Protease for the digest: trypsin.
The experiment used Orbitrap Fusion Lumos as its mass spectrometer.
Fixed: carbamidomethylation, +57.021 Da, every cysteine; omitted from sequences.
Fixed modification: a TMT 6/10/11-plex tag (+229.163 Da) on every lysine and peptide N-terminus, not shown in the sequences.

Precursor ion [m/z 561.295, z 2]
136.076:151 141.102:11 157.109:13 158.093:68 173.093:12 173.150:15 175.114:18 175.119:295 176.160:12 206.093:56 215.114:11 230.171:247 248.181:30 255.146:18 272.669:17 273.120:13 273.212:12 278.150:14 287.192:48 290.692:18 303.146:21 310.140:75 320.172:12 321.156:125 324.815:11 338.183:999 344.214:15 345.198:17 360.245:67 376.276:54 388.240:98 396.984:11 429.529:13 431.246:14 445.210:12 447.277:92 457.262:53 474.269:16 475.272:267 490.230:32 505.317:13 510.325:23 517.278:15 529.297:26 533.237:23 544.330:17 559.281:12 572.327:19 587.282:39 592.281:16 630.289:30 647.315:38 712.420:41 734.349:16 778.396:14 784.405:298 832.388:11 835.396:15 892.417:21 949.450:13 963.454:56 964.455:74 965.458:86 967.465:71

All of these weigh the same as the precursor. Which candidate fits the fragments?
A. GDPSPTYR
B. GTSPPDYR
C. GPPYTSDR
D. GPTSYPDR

Answer: B

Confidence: 99%
Marked peaks: 136.08 -> imm Y | 157.11 -> y1-H2O | 158.09 -> y1-NH3 | 175.12 -> y1 | 230.17 -> whole tag | 287.19 -> b1 | 310.14 -> int PPD | 320.17 -> y2-H2O | 321.16 -> y2-NH3 | 338.18 -> y2 | 360.25 -> a2 | 388.24 -> b2 | 447.28 -> a3 | 457.26 -> b3-H2O | 475.27 -> b3 | 533.24 -> y4-NH3 | 544.33 -> a4 | 572.33 -> b4 | 630.29 -> y5-NH3 | 647.32 -> y5 | 734.35 -> y6 | 784.41 -> b6 | 835.40 -> y7